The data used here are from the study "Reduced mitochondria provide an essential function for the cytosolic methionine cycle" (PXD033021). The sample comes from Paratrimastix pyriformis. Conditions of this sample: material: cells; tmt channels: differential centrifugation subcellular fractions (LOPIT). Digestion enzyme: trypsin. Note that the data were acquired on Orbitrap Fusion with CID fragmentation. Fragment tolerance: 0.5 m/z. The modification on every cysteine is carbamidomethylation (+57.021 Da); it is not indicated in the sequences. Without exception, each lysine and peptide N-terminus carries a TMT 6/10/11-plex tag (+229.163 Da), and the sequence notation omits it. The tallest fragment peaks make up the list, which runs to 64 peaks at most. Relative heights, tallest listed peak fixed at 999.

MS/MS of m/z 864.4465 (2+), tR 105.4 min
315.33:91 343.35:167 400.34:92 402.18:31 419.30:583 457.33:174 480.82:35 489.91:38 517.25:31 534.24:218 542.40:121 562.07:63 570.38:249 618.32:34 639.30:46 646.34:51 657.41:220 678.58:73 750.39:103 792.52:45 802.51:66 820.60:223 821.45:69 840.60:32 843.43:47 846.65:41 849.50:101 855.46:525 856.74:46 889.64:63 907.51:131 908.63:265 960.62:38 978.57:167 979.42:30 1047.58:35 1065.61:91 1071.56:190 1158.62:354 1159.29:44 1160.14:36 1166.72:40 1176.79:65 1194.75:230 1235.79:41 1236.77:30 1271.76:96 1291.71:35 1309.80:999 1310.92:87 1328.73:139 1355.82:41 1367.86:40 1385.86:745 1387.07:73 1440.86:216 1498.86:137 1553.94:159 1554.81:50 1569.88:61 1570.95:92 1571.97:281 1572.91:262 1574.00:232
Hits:
1. IGGLSYSASEDMIR - 99%
Mods: only the fixed ones
Precursor mass error: +1.3 ppm
Intensity explained: 79%
Bond coverage: 13 of 13
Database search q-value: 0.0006
Specificity: one end was not made by the enzyme
Ion assignments:
mz,ion
315.33,a1
343.35,b1
400.34,b2
419.30,y3
457.33,b3
517.25,y4-17
534.24,y4
542.40,a4
570.38,b4
639.30,b5-18
646.34,y5-17
657.41,b5
750.39,y6
792.52,a6
802.51,b6-18
820.60,b6
855.46,precursor-18^2+
889.64,b7-18
907.51,b7
908.63,y8
960.62,b8-18
978.57,b8
979.42,b8 M+1
1047.58,b9-18
1065.61,b9
1071.56,y9
1158.62,y10
1166.72,a10
1176.79,b10-18
1194.75,b10
1271.76,y11
1291.71,b11-18
1309.80,b11
1310.92,b11 M+1
1328.73,y12
1367.86,y13-18
1385.86,y13
1440.86,b12
1553.94,b13
1554.81,b13 M+1